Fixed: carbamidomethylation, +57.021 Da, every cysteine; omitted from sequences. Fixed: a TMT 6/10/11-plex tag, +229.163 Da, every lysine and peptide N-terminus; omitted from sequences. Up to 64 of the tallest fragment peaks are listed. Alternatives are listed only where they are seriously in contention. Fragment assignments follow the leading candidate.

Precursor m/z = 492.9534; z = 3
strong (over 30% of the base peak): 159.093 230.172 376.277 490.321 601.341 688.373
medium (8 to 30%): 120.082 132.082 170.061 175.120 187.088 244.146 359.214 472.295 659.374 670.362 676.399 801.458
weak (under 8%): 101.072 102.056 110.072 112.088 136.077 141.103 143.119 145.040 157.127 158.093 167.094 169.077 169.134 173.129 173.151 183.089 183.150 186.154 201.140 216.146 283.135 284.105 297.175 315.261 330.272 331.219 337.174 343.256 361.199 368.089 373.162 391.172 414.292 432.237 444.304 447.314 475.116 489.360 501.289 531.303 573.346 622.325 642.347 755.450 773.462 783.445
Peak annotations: 376.277 [y1 +K], 490.321 [y2 +N], 676.399 [y3 +W], 359.214 [b1 +E], 472.295 [b2 +L], 601.341 [b3 +E], 688.373 [b4 +S], 801.458 [b5 +L], 659.374 [y3-17], 670.362 [b4-18], 783.445 [b5-18], 331.219 [a1], 444.304 [a2], 573.346 [a3], 773.462 [a5], 102.056 [E immonium], 159.093 [W immonium], 230.172 [intact tag]
Call: ELESLWNK
Certainty: confident, 99%
Alternative assignments: nothing close
Formula: C62[13C]8H111N13[15N]2O19
Monoisotopic mass: 1475.8390 Da
Error: -0.4 ppm
Cleavages seen: 7 of 7
Species: Cupriavidus necator
Observed mass: 1475.838 Da

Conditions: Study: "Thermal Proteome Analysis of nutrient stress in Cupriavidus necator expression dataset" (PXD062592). The sample is from Cupriavidus necator H16. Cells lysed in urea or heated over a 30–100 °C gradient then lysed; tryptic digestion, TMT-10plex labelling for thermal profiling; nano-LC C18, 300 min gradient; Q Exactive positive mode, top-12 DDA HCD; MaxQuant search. Experimental condition: strain: H16; material: cells. Digestion of the proteins employed trypsin. For these measurements the instrument was Q Exactive. Note that fragments of known charge are reported as if singly charged.